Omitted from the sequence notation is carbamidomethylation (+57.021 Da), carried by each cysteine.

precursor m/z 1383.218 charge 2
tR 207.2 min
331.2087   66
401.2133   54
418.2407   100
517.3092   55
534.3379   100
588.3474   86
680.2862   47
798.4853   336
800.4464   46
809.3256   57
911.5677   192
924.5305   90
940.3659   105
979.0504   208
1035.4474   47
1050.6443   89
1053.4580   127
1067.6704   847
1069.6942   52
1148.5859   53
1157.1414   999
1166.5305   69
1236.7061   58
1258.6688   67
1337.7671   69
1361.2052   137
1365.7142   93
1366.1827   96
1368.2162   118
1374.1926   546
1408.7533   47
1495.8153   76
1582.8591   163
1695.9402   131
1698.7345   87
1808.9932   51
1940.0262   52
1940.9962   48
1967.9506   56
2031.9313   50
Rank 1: YSSDVQEMILSSATADRIPIAVSGVR [very high]
Modified residues: none | Molecular formula: C118H197N33O41S | Protein: Stalled ribosome sensor GCN1 (GCN1, Q92616) | Location: 2505-2530 | Species: Homo sapiens | Stretches of unproven order: Y1-D4, V5-Q6, S11-D16, P19-I20, G24-R26
Labelled peaks: 331.2087 [y3], 401.2133 [y4-NH3], 418.2407 [y4], 517.3092 [y5], 588.3474 [y6], 680.2862 [b6], 798.4853 [y8], 800.4464 [y16^2+], 809.3256 [b7], 911.5677 [y9], 940.3659 [b8], 979.0504 [y19^2+], 1035.4474 [b9-H2O], 1050.6443 [y10-NH3], 1053.4580 [b9], 1067.6704 [y10], 1157.1414 [y22^2+], 1166.5305 [b10], 1236.7061 [y12-NH3], 1337.7671 [y13-NH3], 1374.1926 [precursor-H2O^2+], 1495.8153 [y15-NH3], 1582.8591 [y16-NH3], 1695.9402 [y17-NH3], 1698.7345 [b16], 1967.9506 [b18]

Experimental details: Sampled organism(s): Homo sapiens. Sample conditions: material: cell line; strain: OVCAR5. Digestion protease: trypsin. Frag. method: HCD.